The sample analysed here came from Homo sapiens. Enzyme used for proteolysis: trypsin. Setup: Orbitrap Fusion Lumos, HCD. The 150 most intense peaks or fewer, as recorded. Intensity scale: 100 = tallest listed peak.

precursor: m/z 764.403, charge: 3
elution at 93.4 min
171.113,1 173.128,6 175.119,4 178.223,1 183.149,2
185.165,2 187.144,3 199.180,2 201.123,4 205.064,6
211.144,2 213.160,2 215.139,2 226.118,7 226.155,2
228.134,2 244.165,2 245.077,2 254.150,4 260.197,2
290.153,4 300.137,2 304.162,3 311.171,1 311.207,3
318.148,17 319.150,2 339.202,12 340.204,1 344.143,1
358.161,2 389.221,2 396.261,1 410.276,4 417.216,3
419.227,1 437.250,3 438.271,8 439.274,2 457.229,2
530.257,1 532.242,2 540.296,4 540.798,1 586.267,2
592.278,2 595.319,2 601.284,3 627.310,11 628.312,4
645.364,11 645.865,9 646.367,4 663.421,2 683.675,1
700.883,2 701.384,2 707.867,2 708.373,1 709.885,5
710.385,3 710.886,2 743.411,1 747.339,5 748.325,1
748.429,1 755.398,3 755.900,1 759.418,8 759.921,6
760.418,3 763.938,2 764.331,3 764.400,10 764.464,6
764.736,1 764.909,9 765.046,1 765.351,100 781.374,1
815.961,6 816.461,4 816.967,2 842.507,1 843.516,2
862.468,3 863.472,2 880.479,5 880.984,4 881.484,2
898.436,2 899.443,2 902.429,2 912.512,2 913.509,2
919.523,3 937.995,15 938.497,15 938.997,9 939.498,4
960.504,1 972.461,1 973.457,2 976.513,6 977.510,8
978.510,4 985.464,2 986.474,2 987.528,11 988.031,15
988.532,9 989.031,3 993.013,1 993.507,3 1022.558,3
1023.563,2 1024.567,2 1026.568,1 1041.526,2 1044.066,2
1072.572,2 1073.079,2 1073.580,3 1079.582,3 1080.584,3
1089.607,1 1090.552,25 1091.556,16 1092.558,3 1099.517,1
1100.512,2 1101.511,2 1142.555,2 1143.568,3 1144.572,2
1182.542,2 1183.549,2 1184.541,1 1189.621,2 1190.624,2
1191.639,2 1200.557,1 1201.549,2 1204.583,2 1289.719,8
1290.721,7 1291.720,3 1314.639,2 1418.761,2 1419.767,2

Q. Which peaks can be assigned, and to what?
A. 171.113 = int(GL), 175.119 = y1, 183.149 = int(PL-CO), 185.165 = int(LV-CO), 205.064 = b2, 211.144 = int(PL), 213.160 = int(LV), 226.155 = int(KP), 245.077 = int(DQ(deam)), 254.150 = b3-CH4SO, 290.153 = a3, 300.137 = b3-H2O, 304.162 = y2, 318.148 = b3, 319.150 = b3 M+1, 344.143 = int(VDQ(deam)), 358.161 = int(DQ(deam)L), 389.221 = a4, 396.261 = int(PGLK), 417.216 = b4, 457.229 = int(LVDQ(deam)), 530.257 = y4, 532.242 = b5, 540.296 = y10++, 540.798 = y10++ M+1, 627.310 = y5, 628.312 = y5 M+1, 645.364 = y12++, 645.865 = y12++ M+1, 646.367 = y12++ M+2, 700.883 = y13-H2O++, 701.384 = y13-H2O++ M+1, 709.885 = y13++, 710.385 = y13++ M+1, 710.886 = y13++ M+2, 755.398 = y6, 759.418 = y14++, 759.921 = y14++ M+1, 760.418 = y14++ M+2, 764.400 = prec+++, 764.736 = prec+++ M+1, 815.961 = y15++, 816.461 = y15++ M+1, 816.967 = y15++ M+2, 880.479 = y16++, 880.984 = y16++ M+1, 881.484 = y16++ M+2, 937.995 = y17++, 938.497 = y17++ M+1, 938.997 = y17++ M+2, 939.498 = y17++ M+3, 987.528 = y18++, 988.031 = y18++ M+1, 988.532 = y18++ M+2, 989.031 = y18++ M+3, 1022.558 = y9, 1023.563 = y9 M+1, 1024.567 = y9 M+2, 1044.066 = y19++, 1079.582 = y10, 1080.584 = y10 M+1, 1289.719 = y12, 1290.721 = y12 M+1, 1291.720 = y12 M+2, 1418.761 = y13, 1419.767 = y13 M+1

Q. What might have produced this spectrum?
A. M(ox)GLVDQ(deam)LVEPLGPGLKPPEER (0.99)

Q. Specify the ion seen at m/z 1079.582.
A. m/z 1079.582 is due to y10, that is, the last 10 residues (GPGLKPPEER), charge 1+.

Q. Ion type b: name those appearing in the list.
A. b2, b3, b4 and b5.

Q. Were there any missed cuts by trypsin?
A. Missed sites: 0.